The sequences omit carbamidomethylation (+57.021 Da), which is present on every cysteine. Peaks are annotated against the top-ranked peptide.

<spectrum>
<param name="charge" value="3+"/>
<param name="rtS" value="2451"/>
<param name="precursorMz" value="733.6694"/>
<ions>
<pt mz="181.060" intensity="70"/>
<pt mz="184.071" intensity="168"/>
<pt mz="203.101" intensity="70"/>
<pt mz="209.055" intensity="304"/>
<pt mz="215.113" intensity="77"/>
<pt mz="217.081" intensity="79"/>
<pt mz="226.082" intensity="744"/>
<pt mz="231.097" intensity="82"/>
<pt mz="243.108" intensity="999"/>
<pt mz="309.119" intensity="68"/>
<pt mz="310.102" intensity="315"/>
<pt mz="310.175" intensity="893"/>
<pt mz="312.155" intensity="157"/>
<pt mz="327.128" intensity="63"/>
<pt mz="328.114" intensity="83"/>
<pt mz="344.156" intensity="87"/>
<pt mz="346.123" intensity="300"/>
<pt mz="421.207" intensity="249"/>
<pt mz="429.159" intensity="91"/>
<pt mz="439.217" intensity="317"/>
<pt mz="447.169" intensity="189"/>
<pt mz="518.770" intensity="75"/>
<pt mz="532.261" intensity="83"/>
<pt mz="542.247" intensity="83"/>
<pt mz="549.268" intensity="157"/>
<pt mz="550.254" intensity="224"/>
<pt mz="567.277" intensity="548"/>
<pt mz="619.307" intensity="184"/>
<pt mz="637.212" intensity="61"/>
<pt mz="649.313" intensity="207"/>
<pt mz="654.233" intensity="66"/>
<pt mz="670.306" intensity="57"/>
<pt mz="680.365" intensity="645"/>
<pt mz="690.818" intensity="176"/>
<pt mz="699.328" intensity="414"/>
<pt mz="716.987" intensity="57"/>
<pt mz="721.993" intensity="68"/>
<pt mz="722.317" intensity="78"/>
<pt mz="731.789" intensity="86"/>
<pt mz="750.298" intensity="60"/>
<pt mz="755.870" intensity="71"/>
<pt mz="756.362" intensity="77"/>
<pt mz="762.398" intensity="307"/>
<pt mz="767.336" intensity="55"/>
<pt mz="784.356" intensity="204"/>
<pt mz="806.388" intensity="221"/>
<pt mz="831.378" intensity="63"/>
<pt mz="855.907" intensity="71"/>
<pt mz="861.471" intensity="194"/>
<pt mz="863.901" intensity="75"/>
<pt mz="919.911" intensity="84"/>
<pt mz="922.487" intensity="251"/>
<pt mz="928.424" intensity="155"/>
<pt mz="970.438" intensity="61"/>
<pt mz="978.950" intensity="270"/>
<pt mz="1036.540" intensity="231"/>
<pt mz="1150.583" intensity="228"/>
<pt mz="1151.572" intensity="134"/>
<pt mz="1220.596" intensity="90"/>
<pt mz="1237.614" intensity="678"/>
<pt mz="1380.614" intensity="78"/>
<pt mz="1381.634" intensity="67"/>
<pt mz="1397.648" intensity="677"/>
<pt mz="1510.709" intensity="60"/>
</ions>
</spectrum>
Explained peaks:
mz,ion
203.101,internal TE-CO
215.113,a2
217.081,internal DT
226.082,b2-NH3
231.097,internal TE
243.108,b2
310.175,y2
327.128,b3-NH3
328.114,internal TED-H2O
344.156,b3
346.123,internal TED
421.207,y3-H2O
439.217,y3
447.169,internal TEDT
518.770,y7(2+)
549.268,y4-H2O
550.254,y4-NH3
567.277,y4
619.307,y9(2+)
680.365,y5
690.818,y10-NH3(2+)
699.328,y10(2+)
755.870,y11(2+)
784.356,b7-H2O
806.388,y12(2+)
863.901,y13(2+)
919.911,y14-NH3(2+)
922.487,y6
928.424,y14(2+)
970.438,y15-NH3(2+)
978.950,y15(2+)
1036.540,y7
1150.583,y8
1220.596,y9-NH3
1237.614,y9
1380.614,y10-NH3
1397.648,y10
1510.709,y11
Sequence: NQTEDTLCSNNK[GG]LQEYK - very high, 99%
Modified residues: a diglycine remnant of ubiquitin on K12 | Calculated mass: 2197.9910 Da | Cleavages seen: 14 of 16 | Order taken from the database: N1-Q2, Y16-K17

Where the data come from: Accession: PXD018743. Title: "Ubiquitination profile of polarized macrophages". Sample source (organism): Mus musculus. Sample conditions: material: macrophages; treatment: interleukin-4; extract: K-ε-GG ubiquitin remnant peptide enrichment. Protein digestion was performed with trypsin. Instrument: Q Exactive, HCD.